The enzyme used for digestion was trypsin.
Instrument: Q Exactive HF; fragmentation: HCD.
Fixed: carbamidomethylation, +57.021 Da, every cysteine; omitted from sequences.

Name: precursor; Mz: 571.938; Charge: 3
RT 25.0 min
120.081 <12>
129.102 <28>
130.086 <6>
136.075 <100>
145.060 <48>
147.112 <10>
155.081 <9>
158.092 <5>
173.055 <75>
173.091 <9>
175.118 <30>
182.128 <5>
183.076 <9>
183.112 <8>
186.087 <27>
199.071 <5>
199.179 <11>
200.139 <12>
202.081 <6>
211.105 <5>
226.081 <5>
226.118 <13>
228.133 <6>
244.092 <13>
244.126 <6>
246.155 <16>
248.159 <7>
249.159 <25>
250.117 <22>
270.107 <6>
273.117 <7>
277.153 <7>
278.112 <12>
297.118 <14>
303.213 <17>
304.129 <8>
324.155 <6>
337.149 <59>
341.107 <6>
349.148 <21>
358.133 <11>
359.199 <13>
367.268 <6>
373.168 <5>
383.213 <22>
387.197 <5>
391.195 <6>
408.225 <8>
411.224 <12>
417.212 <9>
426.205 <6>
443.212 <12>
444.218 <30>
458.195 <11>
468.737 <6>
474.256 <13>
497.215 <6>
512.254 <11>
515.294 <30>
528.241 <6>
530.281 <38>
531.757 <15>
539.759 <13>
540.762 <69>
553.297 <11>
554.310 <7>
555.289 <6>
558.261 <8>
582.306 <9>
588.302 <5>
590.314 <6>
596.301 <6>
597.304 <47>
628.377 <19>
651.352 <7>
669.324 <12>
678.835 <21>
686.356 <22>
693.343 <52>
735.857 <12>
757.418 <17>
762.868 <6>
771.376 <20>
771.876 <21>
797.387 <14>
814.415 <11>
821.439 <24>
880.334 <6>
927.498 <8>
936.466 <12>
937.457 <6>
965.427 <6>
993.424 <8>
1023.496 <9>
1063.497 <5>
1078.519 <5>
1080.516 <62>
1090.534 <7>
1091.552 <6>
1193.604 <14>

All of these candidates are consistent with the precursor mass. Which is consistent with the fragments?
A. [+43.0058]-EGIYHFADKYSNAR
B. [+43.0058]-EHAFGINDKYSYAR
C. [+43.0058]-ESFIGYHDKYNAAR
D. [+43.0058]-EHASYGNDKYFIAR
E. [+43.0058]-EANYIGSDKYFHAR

Answer: E

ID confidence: 0.90
Peak assignments: 136.075 is imm Y, 173.055 is b(1), 540.762 is y(9)^2+, 1080.516 is y(9), 693.343 is y(5), 145.060 is a(1), 597.304 is y(10)^2+, 530.281 is y(4), 175.118 is y(1), 186.087 is internal-AN, 249.159 is internal-YI-28, 821.439 is y(6), 250.117 is internal-NY-28, 383.213 is y(3), 771.876 is y(13)^2+ iso1, 678.835 is y(11)^2+, 349.148 is internal-ANY, 771.376 is y(13)^2+, 246.155 is y(2), 531.757 is y(9)-18^2+, 1193.604 is y(10), 244.092 is b(2), 120.081 is imm F, 936.466 is y(7), 735.857 is y(12)^2+, 411.224 is y(6)^2+, 278.112 is internal-NY, 512.254 is y(8)^2+, 358.133 is b(3), 1023.496 is y(8), 277.153 is internal-YI, 762.868 is y(13)-17^2+, 341.107 is b(3)-17, 244.126 is internal-DK, 391.195 is internal-NYI, 468.737 is y(7)^2+, 373.168 is internal-IGSD, 588.302 is y(10)-18^2+, 158.092 is y(1)-17, 1063.497 is y(9)-17, 226.081 is b(2)-18